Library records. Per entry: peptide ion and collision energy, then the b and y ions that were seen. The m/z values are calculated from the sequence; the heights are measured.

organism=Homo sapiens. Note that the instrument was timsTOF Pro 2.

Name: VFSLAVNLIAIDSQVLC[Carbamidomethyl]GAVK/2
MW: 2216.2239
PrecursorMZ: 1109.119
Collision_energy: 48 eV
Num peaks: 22
317.218 654 y3+
374.240 880 y4+
447.260 761 b4+
518.297 547 b5+
534.270 392 y5+
617.366 654 b6+
647.354 274 y6+
731.409 500 b7+
746.423 285 y7+
844.493 999 b8+
874.482 155 y8+
957.577 155 b9+
961.514 262 y9+
1028.614 155 b10+
1076.541 761 y10+
1141.698 488 b11+
1189.625 297 y11+
1260.662 262 y12+
1373.746 119 y13+
1486.830 274 y14+
1600.873 262 y15+
1699.941 297 y16+

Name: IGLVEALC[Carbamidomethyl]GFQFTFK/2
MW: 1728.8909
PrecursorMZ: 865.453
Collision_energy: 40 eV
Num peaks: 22
284.197 999 b3+
294.181 65 y2+
383.265 321 b4+
395.229 553 y3+
512.308 553 b5+
542.297 387 y4+
583.345 773 b6+
670.356 321 y5+
696.429 149 b7+
817.424 291 y6+
856.460 190 b8+
874.446 416 y7+
913.481 196 b9+
1034.476 797 y8+
1060.550 464 b10+
1147.560 613 y9+
1188.608 232 b11+
1218.598 452 y10+
1347.640 654 y11+
1436.724 137 b13+
1446.709 256 y12+
1616.814 77 y14+

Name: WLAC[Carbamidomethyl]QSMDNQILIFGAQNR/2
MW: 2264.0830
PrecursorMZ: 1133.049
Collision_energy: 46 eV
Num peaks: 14
417.220 743 y3+
531.238 141 b4+
545.279 384 y5+
659.297 320 b5+
692.347 282 y6+
746.329 384 b6+
805.432 166 y7+
918.516 128 y8+
992.396 333 b8+
1106.439 563 b9+
1273.701 128 y11+
1347.582 141 b11+
1519.769 999 y13+
1606.801 423 y14+

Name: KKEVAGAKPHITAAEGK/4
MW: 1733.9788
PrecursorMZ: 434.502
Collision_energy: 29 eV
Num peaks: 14
333.177 356 y3+
386.240 484 b3+
404.214 651 y4+
462.251 439 y9++
475.251 401 y5+
485.308 257 b4+
576.299 999 y6+
590.328 303 y12++
675.380 242 y14++
684.404 447 b7+
689.383 333 y7+
812.499 83 b8+
826.442 166 y8+
923.495 265 y9+

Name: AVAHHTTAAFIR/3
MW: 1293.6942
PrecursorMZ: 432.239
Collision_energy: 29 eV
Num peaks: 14
258.638 112 b5++
288.203 488 y2+
435.271 255 y3+
458.754 93 y8++
506.309 999 y4+
516.268 137 b5+
527.283 182 y9++
577.346 776 y5+
612.336 204 y11++
617.315 35 b6+
678.393 466 y6+
779.441 354 y7+
789.400 35 b8+
916.500 504 y8+

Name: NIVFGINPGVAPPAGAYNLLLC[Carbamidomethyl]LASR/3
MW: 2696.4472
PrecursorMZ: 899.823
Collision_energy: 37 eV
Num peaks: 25
327.203 223 b3+
333.188 77 y3+
446.272 230 y4+
531.293 223 b5+
606.303 261 y5+
644.377 100 b6+
647.353 330 y11++
719.387 484 y6+
758.420 577 b7+
759.909 323 y14++
808.435 645 y15++
832.471 85 y7+
843.953 315 y16++
855.472 161 b8+
945.555 999 y8+
970.525 92 y19++
1059.598 277 y9+
1082.599 638 b11+
1186.133 200 y23++
1235.667 346 y24++
1347.742 177 b14+
1350.720 207 y12+
1518.810 77 y14+
1615.862 384 y15+
1638.864 85 b17+

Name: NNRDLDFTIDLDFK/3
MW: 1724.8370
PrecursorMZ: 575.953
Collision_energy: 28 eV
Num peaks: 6
375.705 361 y6++
409.208 763 y3+
500.221 999 b4+
637.319 305 y5+
728.332 319 b6+
851.451 624 y7+

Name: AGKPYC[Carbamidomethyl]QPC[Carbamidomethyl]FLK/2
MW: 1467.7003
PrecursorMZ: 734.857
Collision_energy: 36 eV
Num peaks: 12
407.265 329 y3+
517.277 329 b5+
664.349 907 y5+
677.308 486 b6+
792.407 565 y6+
805.366 158 b7+
952.438 421 y7+
1062.450 145 b9+
1115.501 999 y8+
1209.518 263 b10+
1212.554 302 y9+
1340.649 552 y10+